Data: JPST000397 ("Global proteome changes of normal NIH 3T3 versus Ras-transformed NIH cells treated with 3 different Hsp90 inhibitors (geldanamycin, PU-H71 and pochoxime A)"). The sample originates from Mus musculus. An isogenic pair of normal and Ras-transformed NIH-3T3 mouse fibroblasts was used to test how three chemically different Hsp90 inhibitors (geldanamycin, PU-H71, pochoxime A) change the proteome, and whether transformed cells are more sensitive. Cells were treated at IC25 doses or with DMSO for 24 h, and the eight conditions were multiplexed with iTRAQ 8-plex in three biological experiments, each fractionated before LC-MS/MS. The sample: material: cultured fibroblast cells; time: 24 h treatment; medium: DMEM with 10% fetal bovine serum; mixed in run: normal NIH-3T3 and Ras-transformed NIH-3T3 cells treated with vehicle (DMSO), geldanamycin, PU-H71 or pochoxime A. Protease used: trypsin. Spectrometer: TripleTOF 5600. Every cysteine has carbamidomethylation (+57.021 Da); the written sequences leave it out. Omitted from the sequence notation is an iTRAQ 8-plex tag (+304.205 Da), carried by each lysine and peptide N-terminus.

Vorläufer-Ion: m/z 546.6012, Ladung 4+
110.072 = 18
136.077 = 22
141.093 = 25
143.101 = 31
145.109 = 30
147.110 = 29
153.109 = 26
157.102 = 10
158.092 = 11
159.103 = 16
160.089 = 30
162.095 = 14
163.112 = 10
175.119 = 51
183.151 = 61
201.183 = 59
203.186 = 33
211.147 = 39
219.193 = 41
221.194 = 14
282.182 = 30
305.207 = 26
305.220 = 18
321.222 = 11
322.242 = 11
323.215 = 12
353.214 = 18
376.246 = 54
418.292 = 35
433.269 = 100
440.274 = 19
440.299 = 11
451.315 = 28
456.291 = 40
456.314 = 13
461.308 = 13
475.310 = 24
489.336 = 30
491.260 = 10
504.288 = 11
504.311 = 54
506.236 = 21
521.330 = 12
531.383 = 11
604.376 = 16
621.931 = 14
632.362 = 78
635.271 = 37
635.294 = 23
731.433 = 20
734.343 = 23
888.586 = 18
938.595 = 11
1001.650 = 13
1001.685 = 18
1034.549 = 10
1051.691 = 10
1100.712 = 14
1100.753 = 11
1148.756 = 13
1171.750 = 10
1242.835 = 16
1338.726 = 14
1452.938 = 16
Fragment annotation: y1 +R at 175.119, y4 +PLA at 456.291, y5 +K at 888.586, y6 +I at 1001.685, y7 +V at 1100.753, y9 +AA at 1242.835, y11 +PL at 1452.938, b1 +Q at 433.269, b2 +A at 504.311, b3 +Q at 632.362, b4 +V at 731.433, y1-NH3 at 158.092, a3 at 604.376, int. PLA at 282.182
Ranking:
1) QAQVPLAAVIKPLAR	99%
PTMs: only the fixed ones; Theoretical neutral mass: 2182.3775 Da; Mass error: -0.8 ppm; Matched intensity: 31%; Bonds covered: 10 of 14; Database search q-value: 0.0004; Protein: SEC24 homolog C, COPII coat complex component (Sec24c, G3X972); Residues: 392-406